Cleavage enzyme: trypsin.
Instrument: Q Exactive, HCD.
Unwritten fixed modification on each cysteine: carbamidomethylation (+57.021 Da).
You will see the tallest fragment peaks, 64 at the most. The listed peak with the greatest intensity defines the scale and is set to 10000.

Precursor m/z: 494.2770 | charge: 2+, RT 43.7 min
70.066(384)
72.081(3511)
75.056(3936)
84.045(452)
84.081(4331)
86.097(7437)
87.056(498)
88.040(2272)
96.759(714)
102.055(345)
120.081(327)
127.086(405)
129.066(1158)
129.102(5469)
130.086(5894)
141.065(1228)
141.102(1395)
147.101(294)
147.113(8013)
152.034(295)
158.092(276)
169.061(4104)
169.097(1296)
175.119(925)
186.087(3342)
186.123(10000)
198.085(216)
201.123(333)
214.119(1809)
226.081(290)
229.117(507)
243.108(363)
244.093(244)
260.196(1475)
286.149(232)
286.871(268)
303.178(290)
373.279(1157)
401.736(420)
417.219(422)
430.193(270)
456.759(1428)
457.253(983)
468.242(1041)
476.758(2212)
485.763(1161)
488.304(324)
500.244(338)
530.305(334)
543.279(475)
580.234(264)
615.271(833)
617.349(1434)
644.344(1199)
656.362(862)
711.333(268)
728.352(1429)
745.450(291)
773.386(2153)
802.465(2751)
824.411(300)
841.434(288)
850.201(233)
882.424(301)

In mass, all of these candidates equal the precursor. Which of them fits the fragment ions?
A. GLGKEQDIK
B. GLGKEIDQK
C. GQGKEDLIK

Best fit: C
The matched b and y ions number 4 for A, 2 for B and 14 for C.

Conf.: 0.99
Ion assignments:
186.123 internal-GK
147.113 y1
86.097 Imm-L/I
130.086 y1-NH3
129.102 y1-H2O
84.081 Imm-K-NH3
169.061 b2-NH3
186.087 b2
802.465 y7
88.040 Imm-D
260.196 y2
617.349 y5
728.352 b7
456.759 y8-H2O 2+
485.763 parent-NH3 2+
373.279 y3
457.253 y8-NH3 2+
615.271 b6
229.117 internal-DL
84.045 Imm-E-H2O
401.736 y7 2+
243.108 b3
102.055 Imm-E
500.244 b5
201.123 internal-DL-CO
488.304 y4
824.411 b8-NH3
745.450 y6
226.081 b3-NH3
841.434 b8
158.092 a2
430.193 internal-GKED
711.333 b7-NH3
Looks chimeric with: NVENINQR (2+), giving y1 175.119, b2 214.119, y2 303.178, y3 417.219, y4 530.305, y5 644.344, y6 773.386